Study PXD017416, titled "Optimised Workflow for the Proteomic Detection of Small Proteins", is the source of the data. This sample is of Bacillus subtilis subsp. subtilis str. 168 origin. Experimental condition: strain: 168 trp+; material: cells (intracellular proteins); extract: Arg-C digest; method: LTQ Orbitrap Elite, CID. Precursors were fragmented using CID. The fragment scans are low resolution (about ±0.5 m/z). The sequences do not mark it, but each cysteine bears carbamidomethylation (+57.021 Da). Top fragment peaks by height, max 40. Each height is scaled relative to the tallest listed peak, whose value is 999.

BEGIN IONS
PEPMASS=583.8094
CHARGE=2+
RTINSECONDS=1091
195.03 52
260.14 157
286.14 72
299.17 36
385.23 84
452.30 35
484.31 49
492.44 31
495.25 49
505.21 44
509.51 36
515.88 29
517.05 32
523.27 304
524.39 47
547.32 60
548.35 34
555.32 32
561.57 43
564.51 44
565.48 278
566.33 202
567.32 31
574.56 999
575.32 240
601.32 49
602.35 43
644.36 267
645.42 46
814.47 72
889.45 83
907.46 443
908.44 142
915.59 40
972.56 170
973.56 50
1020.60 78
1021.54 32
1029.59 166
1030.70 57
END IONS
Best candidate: HGGTGIPTADIK
Match confidence: near certain, 99%
Theoretical neutral mass: 1165.6091 Da | Bond coverage: 8 of 11 | Protein match: Probable fructose-bisphosphate aldolase (fbaA, P13243) | Protein positions: 209-220 | Measured neutral mass: 1165.604 Da | Residues whose order the peaks leave open: G5-I6, T8-D10
Interpreted peaks: b2 (195.03), y2 (260.14), a6 (495.25), b6-H2O (505.21), b6 (523.27), b6 isotope (524.39), y5 (547.32), precursor-H2O^2+ (574.56), y6 (644.36), y6 isotope (645.42), y8 (814.47), b10-H2O (889.45), b10 (907.46), b10 isotope (908.44), y9 (915.59), y10 (972.56), y10 isotope (973.56), b11 (1020.60), b11 isotope (1021.54), y11 (1029.59), y11 isotope (1030.70)